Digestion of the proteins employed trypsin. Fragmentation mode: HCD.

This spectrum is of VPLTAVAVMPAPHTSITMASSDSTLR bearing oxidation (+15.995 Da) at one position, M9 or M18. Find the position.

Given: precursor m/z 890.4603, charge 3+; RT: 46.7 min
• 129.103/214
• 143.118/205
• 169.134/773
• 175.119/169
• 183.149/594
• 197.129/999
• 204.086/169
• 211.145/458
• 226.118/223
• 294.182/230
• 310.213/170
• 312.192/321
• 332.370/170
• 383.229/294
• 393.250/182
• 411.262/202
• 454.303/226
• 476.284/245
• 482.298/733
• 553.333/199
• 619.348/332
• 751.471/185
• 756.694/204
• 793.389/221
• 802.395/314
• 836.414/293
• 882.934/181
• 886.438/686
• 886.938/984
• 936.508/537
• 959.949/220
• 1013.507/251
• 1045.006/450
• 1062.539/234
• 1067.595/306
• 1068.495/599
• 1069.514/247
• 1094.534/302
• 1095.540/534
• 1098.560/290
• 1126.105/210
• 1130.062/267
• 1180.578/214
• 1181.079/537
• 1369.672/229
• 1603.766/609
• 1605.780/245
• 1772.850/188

The site is M9: VPLTAVAVM[+15.9949]PAPHTSITMASSDSTLR. Take y17 2+ at 886.438, y10 at 1068.495 and y15 at 1603.766: this evidence fits M9 and not M18.

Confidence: 99%
Ion assignments:
  169.134 a2
  175.119 y1
  183.149 int. PL-CO
  197.129 b2
  211.145 int. PL
  294.182 int. PLT-H2O
  310.213 b3
  312.192 int. PLT
  383.229 int. PLTA
  393.250 b4-H2O
  411.262 b4
  454.303 a5
  476.284 y4
  482.298 b5
  553.333 int. PLTAVA
  751.471 b8
  793.389 y15-H2O 2+
  802.395 y15 2+
  836.414 y8
  886.438 y17 2+
  886.938 y17 2+ M+1
  959.949 y18 2+
  1045.006 y20 2+
  1062.539 y21-CH4SO 2+
  1068.495 y10
  1094.534 y21 2+
  1130.062 y22 2+
  1180.578 y23 2+
  1181.079 y23 2+ M+1
  1369.672 y13
  1603.766 y15